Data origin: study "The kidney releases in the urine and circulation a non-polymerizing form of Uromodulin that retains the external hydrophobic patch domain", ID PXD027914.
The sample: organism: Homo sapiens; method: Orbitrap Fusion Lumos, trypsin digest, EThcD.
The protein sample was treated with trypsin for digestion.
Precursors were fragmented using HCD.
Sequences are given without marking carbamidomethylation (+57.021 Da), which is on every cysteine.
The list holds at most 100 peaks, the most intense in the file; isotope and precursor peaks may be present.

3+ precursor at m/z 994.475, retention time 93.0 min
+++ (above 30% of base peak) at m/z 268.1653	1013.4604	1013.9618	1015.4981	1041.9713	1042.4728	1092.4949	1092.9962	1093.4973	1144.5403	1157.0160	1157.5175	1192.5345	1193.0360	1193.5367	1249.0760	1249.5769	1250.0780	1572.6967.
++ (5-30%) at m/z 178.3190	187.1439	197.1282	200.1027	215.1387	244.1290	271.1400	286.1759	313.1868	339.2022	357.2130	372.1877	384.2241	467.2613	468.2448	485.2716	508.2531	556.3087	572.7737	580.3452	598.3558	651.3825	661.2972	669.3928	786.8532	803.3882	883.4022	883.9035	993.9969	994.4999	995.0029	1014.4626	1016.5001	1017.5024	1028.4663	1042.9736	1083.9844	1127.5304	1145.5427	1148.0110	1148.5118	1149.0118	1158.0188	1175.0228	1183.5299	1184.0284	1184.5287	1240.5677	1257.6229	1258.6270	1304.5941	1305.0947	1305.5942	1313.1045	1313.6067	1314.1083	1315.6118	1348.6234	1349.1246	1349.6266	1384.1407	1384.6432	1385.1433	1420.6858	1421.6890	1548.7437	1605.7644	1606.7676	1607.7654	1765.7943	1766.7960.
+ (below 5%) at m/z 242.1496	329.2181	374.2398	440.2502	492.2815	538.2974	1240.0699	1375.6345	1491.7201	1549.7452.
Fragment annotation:
661.2972	y(6)
1015.4981	y(9)
508.2531	y(9)(2+)
1144.5403	y(10)
572.7737	y(10)(2+)
1257.6229	y(11)
1420.6858	y(12)
1491.7201	y(13)
1548.7437	y(14)
1605.7644	y(15)
803.3882	y(15)(2+)
1765.7943	y(16)
883.4022	y(16)(2+)
1013.4604	y(18)(2+)
1041.9713	y(19)(2+)
1092.4949	y(20)(2+)
1157.0160	y(21)(2+)
1192.5345	y(22)(2+)
1249.0760	y(23)(2+)
1313.1045	y(24)(2+)
1348.6234	y(25)(2+)
1384.1407	y(26)(2+)
215.1387	b(2)
286.1759	b(3)
357.2130	b(4)
485.2716	b(5)
598.3558	b(6)
669.3928	b(7)
244.1290	y(2)-H2O
1083.9844	y(20)-NH3(2+)
1148.0110	y(21)-H2O(2+)
1183.5299	y(22)-H2O(2+)
1240.0699	y(23)-H2O(2+)
1304.5941	y(24)-NH3(2+)
1375.6345	y(26)-NH3(2+)
197.1282	b(2)-H2O
268.1653	b(3)-H2O
339.2022	b(4)-H2O
467.2613	b(5)-H2O
468.2448	b(5)-NH3
580.3452	b(6)-H2O
651.3825	b(7)-H2O
187.1439	a(2)
329.2181	a(4)
200.1027	int. AQ
242.1496	int. QL
271.1400	int. AAQ
313.1868	int. AQL
372.1877	int. TAAQ
384.2241	int. AAQL
883.9035	y(16)(2+) isotope
1013.9618	y(18)(2+) isotope
1014.4626	y(18)(2+) 2nd isotope
1016.5001	y(9) isotope
1017.5024	y(9) 2nd isotope
1042.4728	y(19)(2+) isotope
1042.9736	y(19)(2+) 2nd isotope
1092.9962	y(20)(2+) isotope
1093.4973	y(20)(2+) 2nd isotope
1145.5427	y(10) isotope
1148.5118	y(21)-H2O(2+) isotope
1149.0118	y(21)-H2O(2+) 2nd isotope
1157.5175	y(21)(2+) isotope
1158.0188	y(21)(2+) 2nd isotope
1184.0284	y(22)-H2O(2+) isotope
1184.5287	y(22)-H2O(2+) 2nd isotope
1193.0360	y(22)(2+) isotope
1193.5367	y(22)(2+) 2nd isotope
1240.5677	y(23)-H2O(2+) isotope
1249.5769	y(23)(2+) isotope
1250.0780	y(23)(2+) 2nd isotope
1258.6270	y(11) isotope
1305.0947	y(24)-NH3(2+) isotope
1305.5942	y(24)-NH3(2+) 2nd isotope
1313.6067	y(24)(2+) isotope
1314.1083	y(24)(2+) 2nd isotope
1349.1246	y(25)(2+) isotope
1349.6266	y(25)(2+) 2nd isotope
1384.6432	y(26)(2+) isotope
1385.1433	y(26)(2+) 2nd isotope
1421.6890	y(12) isotope
1549.7452	y(14) isotope
1606.7676	y(15) isotope
1607.7654	y(15) 2nd isotope
1766.7960	y(16) isotope
Peptide candidates:
#1 LTAAQLAETGPYCGGAYIEPTRPGMNDK [near certain]
Mods: only the fixed ones | Formula: C128H201N35O43S2 | Cleavages seen: 18 of 27 | Neutral mass: 2980.403 Da